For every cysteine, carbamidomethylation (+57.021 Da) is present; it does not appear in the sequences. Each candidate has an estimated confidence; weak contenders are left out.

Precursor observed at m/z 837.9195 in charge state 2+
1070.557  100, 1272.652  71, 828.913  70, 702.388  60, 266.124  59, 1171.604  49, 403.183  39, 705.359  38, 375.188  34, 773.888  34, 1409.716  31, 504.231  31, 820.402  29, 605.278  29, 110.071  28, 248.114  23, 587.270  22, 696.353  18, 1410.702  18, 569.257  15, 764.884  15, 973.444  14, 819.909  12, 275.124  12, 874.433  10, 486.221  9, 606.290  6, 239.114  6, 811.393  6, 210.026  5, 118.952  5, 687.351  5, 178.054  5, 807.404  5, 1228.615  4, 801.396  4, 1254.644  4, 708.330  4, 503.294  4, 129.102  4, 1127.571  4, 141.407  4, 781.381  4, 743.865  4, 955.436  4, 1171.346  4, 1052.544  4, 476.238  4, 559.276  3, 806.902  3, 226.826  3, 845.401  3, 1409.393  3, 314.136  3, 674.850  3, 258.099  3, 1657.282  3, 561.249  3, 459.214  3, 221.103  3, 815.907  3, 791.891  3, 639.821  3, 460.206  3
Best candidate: GAHHTTPVGDGAAGTRGL
Confidence in the match: 99%
Formula: C69H111N25O24
Matched intensity: 82%
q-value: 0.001
Residues whose order the peaks leave open: G1-A2, P7-V8, G9-D10, G11-A13, G14-R16, G17-L18
Assignments:
immonium H: 110.071
internal HT-H2O: 221.103
internal HT: 239.114
b3-H2O: 248.114
b3: 266.124
internal HH: 275.124
a4: 375.188
b4: 403.183
a5: 476.238
b5-H2O: 486.221
y5: 503.294
b5: 504.231
b6-H2O: 587.270
b6: 605.278
y15-H2O++: 696.353
y8: 702.388
y15++: 705.359
b16++: 743.865
y16-H2O++: 764.884
y16++: 773.888
b8: 801.396
parent-H2O++: 828.913
y10: 874.433
b10-H2O: 955.436
b10: 973.444
y12-H2O: 1052.544
y12: 1070.557
y13: 1171.604
y14-H2O: 1254.644
y14: 1272.652
y15: 1409.716

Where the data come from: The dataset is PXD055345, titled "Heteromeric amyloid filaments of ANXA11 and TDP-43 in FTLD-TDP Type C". The sample derives from Homo sapiens. Recorded for this sample: material: prefrontal cortex, sarkosyl-insoluble filament extract; clinical group: FTLD-TDP type C; extract: sarkosyl-insoluble, chymotrypsin digest; fraction: 2. Digestion enzyme: chymotrypsin. Fragmentation by HCD; spectra measured on Q Exactive Plus.